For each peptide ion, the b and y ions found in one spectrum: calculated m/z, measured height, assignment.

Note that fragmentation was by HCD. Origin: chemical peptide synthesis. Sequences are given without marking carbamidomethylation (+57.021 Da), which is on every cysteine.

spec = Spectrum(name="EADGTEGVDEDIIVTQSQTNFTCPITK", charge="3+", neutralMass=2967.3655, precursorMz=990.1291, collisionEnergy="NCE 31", peaks=[(147.113,29,"y1"),(201.087,4,"b2"),(248.160,57,"y2"),(360.191,1,"y6++"),(361.245,3,"y3"),(373.135,2,"b4"),(458.297,100,"y4"),(474.183,15,"b5"),(603.226,12,"b6"),(618.328,34,"y5"),(660.247,10,"b7"),(712.846,1,"y12++"),(719.376,49,"y6"),(759.316,26,"b8"),(763.369,3,"y13++"),(812.904,4,"y14++"),(866.444,16,"y7"),(869.446,5,"y15++"),(980.487,28,"y8"),(1003.385,6,"b10"),(1048.022,1,"y18++"),(1081.535,45,"y9"),(1105.536,1,"y19++"),(1118.412,20,"b11"),(1209.593,10,"y10"),(1231.496,23,"b12"),(1296.625,36,"y11"),(1298.626,9,"y23++"),(1344.580,8,"b13"),(1424.684,7,"y12"),(1443.649,5,"b14"),(1525.732,13,"y13"),(1544.696,1,"b15"),(1624.800,7,"y14"),(1737.884,2,"y15")])

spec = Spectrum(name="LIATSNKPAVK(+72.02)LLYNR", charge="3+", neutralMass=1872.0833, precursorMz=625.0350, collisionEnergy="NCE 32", peaks=[(175.119,38,"y1"),(227.175,54,"b2"),(283.158,1,"y4++"),(289.162,9,"y2"),(298.213,12,"b3"),(439.758,1,"y6++"),(452.225,24,"y3"),(565.309,23,"y4"),(573.338,11,"y9++"),(600.335,3,"b6"),(637.385,10,"y10++"),(654.898,1,"b12++"),(678.393,25,"y5"),(694.406,47,"y11++"),(728.430,1,"b7"),(737.922,9,"y12++"),(788.446,13,"y13++"),(823.965,39,"y14++"),(825.483,3,"b8"),(878.509,17,"y6"),(896.520,1,"b9"),(977.578,3,"y7"),(995.588,1,"b10"),(1048.615,9,"y8"),(1145.668,100,"y9"),(1195.704,4,"b11"),(1308.789,1,"b12"),(1474.838,1,"y12")])

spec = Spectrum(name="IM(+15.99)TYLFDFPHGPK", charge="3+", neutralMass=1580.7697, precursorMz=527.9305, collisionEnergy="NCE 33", peaks=[(147.113,10,"y1"),(219.627,7,"y4++"),(244.166,9,"y2"),(261.127,29,"b2"),(268.153,9,"y5++"),(301.187,47,"y3"),(341.687,12,"y6++"),(362.174,18,"b3"),(438.246,35,"y4"),(472.735,10,"y8++"),(525.238,24,"b4"),(529.277,4,"y9++"),(535.299,100,"y5"),(638.322,8,"b5"),(682.367,53,"y6"),(797.394,74,"y7"),(900.417,3,"b7"),(944.462,80,"y8"),(1057.547,46,"y9"),(1220.610,14,"y10")])

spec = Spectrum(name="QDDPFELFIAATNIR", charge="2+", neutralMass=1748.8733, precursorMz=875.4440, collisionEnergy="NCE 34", peaks=[(175.119,22,"y1"),(244.093,10,"b2"),(288.203,4,"y2"),(359.120,17,"b3"),(402.246,6,"y3"),(456.173,2,"b4"),(503.294,15,"y4"),(574.327,28,"y10++"),(574.331,28,"y5"),(603.241,2,"b5"),(645.368,65,"y6"),(732.284,6,"b6"),(758.452,60,"y7"),(845.368,5,"b7"),(905.520,100,"y8"),(992.436,4,"b8"),(1018.604,69,"y9"),(1147.647,39,"y10"),(1294.715,20,"y11"),(1391.768,59,"y12"),(1506.795,10,"y13"),(1621.822,3,"y14")])

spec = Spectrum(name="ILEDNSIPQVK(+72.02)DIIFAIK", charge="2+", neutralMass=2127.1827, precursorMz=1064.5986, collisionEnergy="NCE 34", peaks=[(147.113,7,"y1"),(227.175,26,"b2"),(260.197,6,"y2"),(331.234,7,"y3"),(356.218,8,"b3"),(471.245,8,"b4"),(478.302,19,"y4"),(585.288,4,"b5"),(591.386,12,"y5"),(672.320,11,"b6"),(672.400,6,"y11++"),(704.471,12,"y6"),(785.404,2,"b7"),(819.497,10,"y7"),(1019.614,13,"y8"),(1118.682,8,"y9"),(1246.741,3,"y10"),(1343.793,100,"y11"),(1456.877,5,"y12"),(1543.909,3,"y13")])

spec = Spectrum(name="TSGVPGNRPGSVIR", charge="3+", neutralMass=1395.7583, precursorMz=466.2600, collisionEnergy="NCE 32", peaks=[(175.119,15,"y1"),(189.087,8,"b2"),(246.108,15,"b3"),(288.203,1,"y2"),(345.177,4,"b4"),(387.271,1,"y3"),(392.743,1,"y7++"),(433.728,1,"b9++"),(449.764,1,"y8++"),(462.238,1,"b10++"),(478.275,5,"y9++"),(499.251,1,"b6"),(526.802,100,"y10++"),(531.325,1,"y5"),(555.289,1,"b12++"),(576.336,4,"y11++"),(604.847,32,"y12++"),(613.294,1,"b7"),(628.378,4,"y6"),(648.363,11,"y13++"),(784.479,1,"y7"),(1052.596,1,"y10")])

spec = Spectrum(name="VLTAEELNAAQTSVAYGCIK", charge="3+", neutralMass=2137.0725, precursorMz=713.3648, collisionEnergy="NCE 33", peaks=[(147.113,10,"y1"),(213.160,35,"b2"),(260.197,12,"y2"),(314.207,12,"b3"),(385.245,4,"b4"),(420.228,11,"y3"),(477.249,41,"y4"),(514.287,6,"b5"),(599.300,1,"y11++"),(640.312,54,"y5"),(643.330,12,"b6"),(711.349,100,"y6"),(756.414,11,"b7"),(810.418,40,"y7"),(870.457,12,"b8"),(897.450,46,"y8"),(941.494,24,"b9"),(963.467,1,"y18++"),(998.498,48,"y9"),(1012.531,8,"b10"),(1126.556,19,"y10"),(1140.589,2,"b11"),(1197.593,11,"y11"),(1268.630,4,"y12"),(1382.673,5,"y13")])

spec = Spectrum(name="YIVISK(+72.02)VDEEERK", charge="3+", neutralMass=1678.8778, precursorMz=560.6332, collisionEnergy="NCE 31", peaks=[(147.113,21,"y1"),(277.155,35,"b2"),(281.153,2,"y4++"),(303.214,8,"y2"),(376.223,7,"b3"),(403.188,2,"y6++"),(432.257,3,"y3"),(452.722,1,"y7++"),(552.780,11,"y8++"),(560.300,76,"b9++"),(561.299,100,"y4"),(596.296,35,"y9++"),(652.838,25,"y10++"),(690.342,13,"y5"),(702.372,54,"y11++"),(758.914,5,"y12++"),(805.369,32,"y6"),(904.437,20,"y7"),(1104.553,1,"y8"),(1191.585,1,"y9")])

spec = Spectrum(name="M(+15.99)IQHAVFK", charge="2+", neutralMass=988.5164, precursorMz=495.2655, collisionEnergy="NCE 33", peaks=[(147.113,100,"y1"),(261.127,19,"b2"),(294.181,87,"y2"),(299.144,7,"b5++"),(389.185,16,"b3"),(393.250,31,"y3"),(464.287,48,"y4"),(526.244,18,"b4"),(597.281,66,"b5"),(601.346,55,"y5"),(696.350,60,"b6"),(729.404,70,"y6"),(842.488,16,"y7"),(843.418,11,"b7")])